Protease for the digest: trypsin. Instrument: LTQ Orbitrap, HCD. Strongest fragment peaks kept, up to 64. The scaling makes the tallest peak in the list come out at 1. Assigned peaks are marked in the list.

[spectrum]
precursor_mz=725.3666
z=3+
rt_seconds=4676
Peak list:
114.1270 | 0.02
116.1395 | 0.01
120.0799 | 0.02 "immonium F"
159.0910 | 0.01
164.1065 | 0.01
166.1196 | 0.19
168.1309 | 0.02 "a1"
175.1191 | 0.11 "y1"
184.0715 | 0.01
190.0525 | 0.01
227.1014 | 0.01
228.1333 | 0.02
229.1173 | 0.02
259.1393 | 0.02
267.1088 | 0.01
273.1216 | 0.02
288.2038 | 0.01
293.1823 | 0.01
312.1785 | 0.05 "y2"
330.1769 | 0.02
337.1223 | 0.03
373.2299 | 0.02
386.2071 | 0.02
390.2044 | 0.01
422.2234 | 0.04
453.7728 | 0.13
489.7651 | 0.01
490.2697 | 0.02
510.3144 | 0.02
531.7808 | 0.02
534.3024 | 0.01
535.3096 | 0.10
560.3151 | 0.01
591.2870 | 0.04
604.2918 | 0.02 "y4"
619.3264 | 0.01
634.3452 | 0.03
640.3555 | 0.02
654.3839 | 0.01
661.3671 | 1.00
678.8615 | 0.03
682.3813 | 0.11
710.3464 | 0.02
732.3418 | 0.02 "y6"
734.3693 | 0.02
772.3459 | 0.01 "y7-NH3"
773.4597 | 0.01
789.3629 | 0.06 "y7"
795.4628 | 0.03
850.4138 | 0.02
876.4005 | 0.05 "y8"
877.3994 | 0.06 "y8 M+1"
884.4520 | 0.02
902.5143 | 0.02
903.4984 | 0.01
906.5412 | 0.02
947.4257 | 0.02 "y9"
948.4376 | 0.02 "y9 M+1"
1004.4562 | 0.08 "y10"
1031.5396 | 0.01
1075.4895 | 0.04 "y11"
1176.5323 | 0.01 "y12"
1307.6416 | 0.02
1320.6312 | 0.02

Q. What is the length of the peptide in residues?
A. 20 residues in total.

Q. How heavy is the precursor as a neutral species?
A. 2173.078 Da [(m/z − 1.00728) × 3].

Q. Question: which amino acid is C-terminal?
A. Arginine, symbol R.

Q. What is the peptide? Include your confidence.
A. (me2+4)-YVELFLNSTAGASGGAYEHR (confidence 90%)